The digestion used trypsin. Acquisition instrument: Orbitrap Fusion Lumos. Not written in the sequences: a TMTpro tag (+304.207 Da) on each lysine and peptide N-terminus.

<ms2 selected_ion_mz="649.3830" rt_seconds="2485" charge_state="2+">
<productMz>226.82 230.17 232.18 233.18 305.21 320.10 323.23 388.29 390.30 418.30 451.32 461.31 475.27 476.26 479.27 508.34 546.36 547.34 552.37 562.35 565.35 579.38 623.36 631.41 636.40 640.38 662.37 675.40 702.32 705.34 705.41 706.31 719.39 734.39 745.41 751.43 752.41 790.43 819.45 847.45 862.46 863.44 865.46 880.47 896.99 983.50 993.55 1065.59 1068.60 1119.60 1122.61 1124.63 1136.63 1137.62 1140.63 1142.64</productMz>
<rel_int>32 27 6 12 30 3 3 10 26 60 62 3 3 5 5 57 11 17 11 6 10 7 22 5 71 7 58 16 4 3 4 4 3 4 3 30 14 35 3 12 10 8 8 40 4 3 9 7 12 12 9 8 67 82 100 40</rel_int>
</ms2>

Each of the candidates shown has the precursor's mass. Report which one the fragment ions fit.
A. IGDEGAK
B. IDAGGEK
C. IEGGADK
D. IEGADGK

D fits best.

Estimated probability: 0.95
Explained peaks: 305.21 = whole tag | 390.30 = a1 | 418.30 = b1 | 451.32 = y1 | 508.34 = y2 | 547.34 = b2 | 623.36 = y3 | 640.38 = prec-H2O^2 | 675.40 = b4 | 751.43 = y5 | 790.43 = b5 | 819.45 = a6 | 847.45 = b6 | 862.46 = y6-H2O | 863.44 = y6-NH3 | 880.47 = y6